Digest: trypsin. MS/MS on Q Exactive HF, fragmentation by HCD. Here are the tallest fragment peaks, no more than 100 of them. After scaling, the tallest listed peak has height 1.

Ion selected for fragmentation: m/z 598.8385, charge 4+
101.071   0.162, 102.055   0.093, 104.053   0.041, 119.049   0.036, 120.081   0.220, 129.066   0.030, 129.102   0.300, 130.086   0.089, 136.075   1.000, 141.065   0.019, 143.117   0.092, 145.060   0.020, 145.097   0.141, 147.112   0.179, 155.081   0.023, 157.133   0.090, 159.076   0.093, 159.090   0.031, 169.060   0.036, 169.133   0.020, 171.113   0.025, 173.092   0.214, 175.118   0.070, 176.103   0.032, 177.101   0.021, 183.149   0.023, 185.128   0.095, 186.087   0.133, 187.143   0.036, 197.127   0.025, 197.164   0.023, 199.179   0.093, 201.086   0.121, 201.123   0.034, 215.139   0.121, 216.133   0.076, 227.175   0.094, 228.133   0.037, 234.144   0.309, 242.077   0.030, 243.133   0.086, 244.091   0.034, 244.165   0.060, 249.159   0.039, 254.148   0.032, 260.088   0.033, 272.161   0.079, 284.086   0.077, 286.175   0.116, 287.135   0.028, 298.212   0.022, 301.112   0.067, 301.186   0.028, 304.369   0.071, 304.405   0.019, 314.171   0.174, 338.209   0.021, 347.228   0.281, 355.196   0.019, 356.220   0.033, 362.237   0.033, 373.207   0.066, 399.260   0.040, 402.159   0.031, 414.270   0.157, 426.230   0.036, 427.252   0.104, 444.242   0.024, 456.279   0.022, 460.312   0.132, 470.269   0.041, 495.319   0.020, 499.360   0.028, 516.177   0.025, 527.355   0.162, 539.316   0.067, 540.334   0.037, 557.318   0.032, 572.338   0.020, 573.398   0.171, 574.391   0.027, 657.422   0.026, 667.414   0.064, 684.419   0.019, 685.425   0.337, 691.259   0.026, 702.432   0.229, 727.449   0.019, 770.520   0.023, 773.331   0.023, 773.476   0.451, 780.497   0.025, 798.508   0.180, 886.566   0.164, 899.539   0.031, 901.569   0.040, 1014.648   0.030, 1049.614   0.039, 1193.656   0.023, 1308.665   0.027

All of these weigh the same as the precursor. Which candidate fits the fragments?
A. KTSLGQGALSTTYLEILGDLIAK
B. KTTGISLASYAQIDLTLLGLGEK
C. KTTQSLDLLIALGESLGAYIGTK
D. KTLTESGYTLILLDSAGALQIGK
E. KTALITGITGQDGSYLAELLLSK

E, i.e. KTALITGITGQDGSYLAELLLSK. Count the b and y ions that match: 2 for A, 1 for B, 3 for C, 1 for D and 14 for E.

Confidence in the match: 0.99
Fragment matches: 147.112 [y(1)] | 234.144 [y(2)] | 347.228 [y(3)] | 460.312 [y(4)] | 573.398 [y(5)] | 702.432 [y(6)] | 773.476 [y(7)] | 886.566 [y(8)] | 1049.614 [y(9)] | 301.186 [b(3)] | 414.270 [b(4)] | 527.355 [b(5)] | 685.425 [b(7)] | 798.508 [b(8)] | 129.102 [y(1)-H2O] | 130.086 [y(1)-NH3] | 216.133 [y(2)-H2O] | 684.419 [y(6)-H2O] | 667.414 [b(7)-H2O] | 780.497 [b(8)-H2O] | 499.360 [a(5)] | 141.065 [internal TG-H2O] | 143.117 [internal GI-CO] | 145.060 [internal GS] | 145.097 [internal TA-CO] | 155.081 [internal TA-H2O] | 157.133 [internal AL-CO] | 159.076 [internal TG] | 171.113 [internal GI] | 173.092 [internal TA] | 185.128 [internal AL] | 186.087 [internal GQ] | 187.143 [internal IT-CO] | 197.127 [internal IT-H2O] | 199.179 [internal LI-CO] | 201.086 [internal AE] | 201.123 [internal LS] | 215.139 [internal IT] | 227.175 [internal LI] | 242.077 [internal DGS-H2O] | 243.133 [internal EL] | 244.091 [internal QD] | 254.148 [internal ITG-H2O] | 260.088 [internal DGS] | 272.161 [internal ITG] | 286.175 [internal TAL] | 287.135 [internal TGQ] | 298.212 [internal ALI] | 301.112 [internal GQD] | 314.171 [internal LAE] | 338.209 [internal ELL-H2O] | 356.220 [internal ELL] | 373.207 [internal TGIT] | 399.260 [internal TALI] | 402.159 [internal TGQD] | 427.252 [internal LAEL] | 101.071 [immonium Q] | 102.055 [immonium E] | 136.075 [immonium Y]